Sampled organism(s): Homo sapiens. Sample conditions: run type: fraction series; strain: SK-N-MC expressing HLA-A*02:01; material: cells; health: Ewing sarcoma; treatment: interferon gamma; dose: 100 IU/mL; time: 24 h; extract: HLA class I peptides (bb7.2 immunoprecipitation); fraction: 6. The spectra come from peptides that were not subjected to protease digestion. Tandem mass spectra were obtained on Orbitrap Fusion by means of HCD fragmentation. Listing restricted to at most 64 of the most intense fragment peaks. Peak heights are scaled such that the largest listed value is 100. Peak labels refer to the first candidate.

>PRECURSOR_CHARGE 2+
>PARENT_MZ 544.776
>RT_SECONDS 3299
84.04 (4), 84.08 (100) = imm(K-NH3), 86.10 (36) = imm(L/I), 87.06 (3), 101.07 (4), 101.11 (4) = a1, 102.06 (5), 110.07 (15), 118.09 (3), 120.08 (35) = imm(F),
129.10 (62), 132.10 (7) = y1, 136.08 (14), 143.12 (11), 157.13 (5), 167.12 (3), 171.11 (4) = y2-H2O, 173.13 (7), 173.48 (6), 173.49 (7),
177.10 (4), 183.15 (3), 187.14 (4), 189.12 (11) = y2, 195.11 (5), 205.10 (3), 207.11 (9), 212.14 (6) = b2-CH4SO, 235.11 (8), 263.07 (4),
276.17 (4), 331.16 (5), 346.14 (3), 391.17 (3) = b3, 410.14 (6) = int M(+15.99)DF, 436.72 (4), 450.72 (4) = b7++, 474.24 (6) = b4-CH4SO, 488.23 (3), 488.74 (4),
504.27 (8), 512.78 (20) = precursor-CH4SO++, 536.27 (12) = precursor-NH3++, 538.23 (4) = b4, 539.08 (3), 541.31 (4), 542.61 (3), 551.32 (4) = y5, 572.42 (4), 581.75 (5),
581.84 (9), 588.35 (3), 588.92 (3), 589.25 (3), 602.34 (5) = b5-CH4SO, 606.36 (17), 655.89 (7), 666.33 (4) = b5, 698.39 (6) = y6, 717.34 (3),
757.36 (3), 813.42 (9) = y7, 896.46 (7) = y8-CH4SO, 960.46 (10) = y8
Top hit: KM(+15.99)DFKSFGL - 99%
Modifications: oxidation on M2; Elemental formula: C50H77N11O14S; Theoretical neutral mass: 1087.5372 Da; Matched intensity: 51%; Backbone bonds with an ion: 7 of 8; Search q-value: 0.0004; Neutral mass: 1087.537 Da; Order not shown by the fragments: S6-F7